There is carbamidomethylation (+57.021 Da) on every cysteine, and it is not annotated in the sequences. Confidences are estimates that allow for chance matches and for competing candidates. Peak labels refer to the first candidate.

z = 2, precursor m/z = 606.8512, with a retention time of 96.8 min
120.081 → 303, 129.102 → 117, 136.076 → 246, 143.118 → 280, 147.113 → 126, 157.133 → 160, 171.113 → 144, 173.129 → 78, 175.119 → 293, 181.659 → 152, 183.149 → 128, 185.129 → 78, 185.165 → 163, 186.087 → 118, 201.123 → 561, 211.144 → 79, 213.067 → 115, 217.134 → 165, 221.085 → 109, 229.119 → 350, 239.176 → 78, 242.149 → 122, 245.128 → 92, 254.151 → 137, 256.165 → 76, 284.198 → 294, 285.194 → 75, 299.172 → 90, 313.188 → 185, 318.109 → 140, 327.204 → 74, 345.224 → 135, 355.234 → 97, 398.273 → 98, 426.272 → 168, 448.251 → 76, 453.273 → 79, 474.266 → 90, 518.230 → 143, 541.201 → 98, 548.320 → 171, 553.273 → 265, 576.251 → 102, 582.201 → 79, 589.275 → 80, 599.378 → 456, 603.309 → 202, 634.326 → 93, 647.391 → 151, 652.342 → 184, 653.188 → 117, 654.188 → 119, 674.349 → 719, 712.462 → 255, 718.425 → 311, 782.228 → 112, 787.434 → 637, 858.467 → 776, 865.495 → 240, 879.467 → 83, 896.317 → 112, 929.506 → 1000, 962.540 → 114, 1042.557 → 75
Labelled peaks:
* 929.506 = y9
* 858.467 = y8
* 674.349 = y6
* 787.434 = y7
* 284.198 = b3
* 175.119 = y1
* 143.118 = a2
* 603.309 = y5
* 426.272 = b5
* 171.113 = b2
* 345.224 = y3
* 355.234 = b4
* 474.266 = y4
* 256.165 = internal IAA
* 327.204 = internal AAIA
Sequence: GLIAAIAEEGLR (almost certain)
Modifications: none | Bonds covered: 9 of 11 | Order not fixed by the main ion series: G1-L2, G10-L11

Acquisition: Material from Mycobacterium tuberculosis H37Rv was analysed. Digestion protease: trypsin. The data come from Orbitrap Eclipse.